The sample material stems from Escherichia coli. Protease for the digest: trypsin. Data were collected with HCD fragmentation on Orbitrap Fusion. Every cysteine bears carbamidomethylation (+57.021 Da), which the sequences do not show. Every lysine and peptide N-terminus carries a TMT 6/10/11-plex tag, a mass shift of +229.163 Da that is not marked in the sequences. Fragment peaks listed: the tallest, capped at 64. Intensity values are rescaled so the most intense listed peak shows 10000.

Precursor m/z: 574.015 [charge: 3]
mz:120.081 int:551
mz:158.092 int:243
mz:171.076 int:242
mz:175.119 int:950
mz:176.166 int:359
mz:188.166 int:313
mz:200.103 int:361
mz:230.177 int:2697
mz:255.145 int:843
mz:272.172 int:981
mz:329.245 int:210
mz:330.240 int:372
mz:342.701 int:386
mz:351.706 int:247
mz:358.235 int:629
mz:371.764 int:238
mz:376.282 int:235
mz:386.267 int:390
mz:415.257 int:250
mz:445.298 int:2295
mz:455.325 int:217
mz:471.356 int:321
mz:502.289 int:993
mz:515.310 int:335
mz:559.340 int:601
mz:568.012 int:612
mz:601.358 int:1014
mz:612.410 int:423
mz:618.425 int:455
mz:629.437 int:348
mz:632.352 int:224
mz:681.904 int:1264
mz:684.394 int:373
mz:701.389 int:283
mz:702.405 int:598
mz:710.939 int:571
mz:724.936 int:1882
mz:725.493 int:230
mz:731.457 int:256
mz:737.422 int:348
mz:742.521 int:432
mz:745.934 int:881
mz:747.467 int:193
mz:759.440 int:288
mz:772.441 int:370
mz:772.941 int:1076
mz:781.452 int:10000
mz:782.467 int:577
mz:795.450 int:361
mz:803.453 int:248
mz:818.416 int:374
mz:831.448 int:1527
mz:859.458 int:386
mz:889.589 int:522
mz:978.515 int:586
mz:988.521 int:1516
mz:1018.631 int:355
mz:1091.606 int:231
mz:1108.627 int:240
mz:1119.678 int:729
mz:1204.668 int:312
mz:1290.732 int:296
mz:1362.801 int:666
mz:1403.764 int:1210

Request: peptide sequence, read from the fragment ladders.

The precursor ion at m/z 574.015 carries charge 3+, so its neutral mass is 1719.023 Da.

y series, read from the C-terminus, starting from water plus a proton (19.018):
y1 175.119: +156.101 = R
y2 272.172: +97.053 = P
y3 629.437: +357.265 = K(+229.16)
y4 742.521: +113.084 = L/I
y5 889.589: +147.068 = F
y6 1018.631: +129.042 = E
y7 1119.678: +101.047 = T
y ion 1362.801: +243.123 = a mass that would fit R + S
From the last y ion up to MH+: 357.23 = Q with the terminal +229.16

In the b series, reading runs from the N-terminus and begins at a proton (1.007):
b1 358.235: +357.228 = Q with the terminal +229.16
b2 415.257: +57.022 = G
b3 502.289: +87.032 = S
b4 601.358: +99.069 = V
b5 702.405: +101.047 = T
b6 831.448: +129.043 = E
b7 978.515: +147.067 = F
b8 1091.606: +113.091 = L/I
Spacing between the final b ion and MH+ minus water: 610.41 = a gap that this step does not resolve

Record: peptide QGSVTEFLKPR, matched; mass 1719.008 Da, calculated. Note that the steps do not separate L from I.

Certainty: confident, 99%
Assignments:
* 120.081 = imm F
* 158.092 = y1-NH3+
* 175.119 = y1+
* 255.145 = y2-NH3+
* 272.172 = y2+
* 330.240 = a1+
* 358.235 = b1+
* 371.764 = y4++
* 415.257 = b2+
* 445.298 = y5++
* 455.325 = internal KP
* 471.356 = internal LK
* 502.289 = b3+
* 568.012 = precursor-H2O+++
* 601.358 = b4+
* 612.410 = y3-NH3+
* 618.425 = internal FLK
* 629.437 = y3+
* 681.904 = y10++
* 684.394 = b5-H2O+
* 702.405 = b5+
* 724.936 = b9++
* 725.493 = y4-NH3+
* 742.521 = y4+
* 747.467 = internal EFLK
* 803.453 = a6+
* 831.448 = b6+
* 889.589 = y5+
* 978.515 = b7+
* 1018.631 = y6+
* 1091.606 = b8+
* 1119.678 = y7+
* 1362.801 = y10+